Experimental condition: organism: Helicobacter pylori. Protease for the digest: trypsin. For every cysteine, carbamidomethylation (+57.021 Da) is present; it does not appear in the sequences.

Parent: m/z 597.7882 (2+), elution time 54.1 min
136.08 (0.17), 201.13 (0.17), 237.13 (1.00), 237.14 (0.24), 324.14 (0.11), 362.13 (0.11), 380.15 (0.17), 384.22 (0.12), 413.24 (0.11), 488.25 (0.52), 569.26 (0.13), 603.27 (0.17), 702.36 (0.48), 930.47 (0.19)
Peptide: TYDIVDGQQR - 90%
Modified residues: none
Theoretical neutral mass: 1193.5677 Da
Mass error: -4.9 ppm
Backbone bonds with an ion: 4 of 9
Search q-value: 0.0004
Stretches of unproven order: T1-Y2, V5-D6, G7-R10
Interpreted peaks:
imm(Y) 136.08
a(2) 237.13
b(3)-H2O 362.13
b(3) 380.15
y(4) 488.25
y(6) 702.36
y(8) 930.47